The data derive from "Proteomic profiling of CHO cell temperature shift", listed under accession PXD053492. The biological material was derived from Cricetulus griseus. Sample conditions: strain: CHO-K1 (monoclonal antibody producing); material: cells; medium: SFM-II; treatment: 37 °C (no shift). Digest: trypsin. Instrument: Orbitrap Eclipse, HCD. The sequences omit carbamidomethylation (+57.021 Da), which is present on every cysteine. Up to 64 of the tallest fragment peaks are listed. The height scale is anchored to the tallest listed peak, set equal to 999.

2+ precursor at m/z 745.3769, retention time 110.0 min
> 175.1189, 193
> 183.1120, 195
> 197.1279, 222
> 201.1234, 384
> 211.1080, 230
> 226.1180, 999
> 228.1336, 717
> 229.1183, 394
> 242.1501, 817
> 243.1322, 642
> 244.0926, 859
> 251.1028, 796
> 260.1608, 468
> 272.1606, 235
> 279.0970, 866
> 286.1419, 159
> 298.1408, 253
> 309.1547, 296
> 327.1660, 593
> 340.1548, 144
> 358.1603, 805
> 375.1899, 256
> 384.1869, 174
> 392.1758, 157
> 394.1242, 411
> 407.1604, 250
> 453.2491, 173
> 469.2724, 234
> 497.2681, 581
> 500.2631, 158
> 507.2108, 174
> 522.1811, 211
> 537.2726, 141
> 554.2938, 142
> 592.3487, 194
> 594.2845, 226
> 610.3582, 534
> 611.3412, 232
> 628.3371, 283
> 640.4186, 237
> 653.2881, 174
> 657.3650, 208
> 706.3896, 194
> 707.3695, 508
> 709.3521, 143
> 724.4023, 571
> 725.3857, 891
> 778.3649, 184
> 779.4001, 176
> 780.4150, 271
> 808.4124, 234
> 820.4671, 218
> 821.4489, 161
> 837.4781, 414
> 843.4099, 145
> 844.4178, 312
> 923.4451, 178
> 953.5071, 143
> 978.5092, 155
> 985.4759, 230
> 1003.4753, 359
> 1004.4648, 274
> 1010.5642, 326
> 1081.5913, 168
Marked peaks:
| m/z | ion |
|---|---|
| 260.16 | y_2 |
| 375.19 | y_3 |
| 653.29 | y_5 |
| 228.13 | b_2 |
| 453.25 | b_4 |
| 554.29 | b_5 |
| 724.40 | b_7 |
| 837.48 | b_8 |
| 242.15 | y_2-H2O |
| 243.13 | y_2-NH3 |
| 358.16 | y_3-NH3 |
| 211.11 | b_2-NH3 |
| 537.27 | b_5-NH3 |
| 594.28 | b_6-NH3 |
| 706.39 | b_7-H2O |
| 707.37 | b_7-NH3 |
| 820.47 | b_8-NH3 |
| 272.16 | int(TGL) |
| 309.15 | int(PQT-H2O) |
| 327.17 | int(PQT) |
| 384.19 | int(PQTG) |
| 394.12 | int(DYD) |
| 407.16 | int(YDQ) |
| 507.21 | int(IDYD) |
| 522.18 | int(DYDQ) |
| 610.36 | int(PQTGLI) |
Candidates, best first:
1) LNPQTGLIDYDQL - 0.99
Modifications: none
Mass error: -4.5 ppm
Matched intensity: 44%
Bonds covered: 7 of 12
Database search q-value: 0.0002
Order not shown by the fragments: L1-N2, P3-Q4, G6-L7, D9-Y10, Q12-L13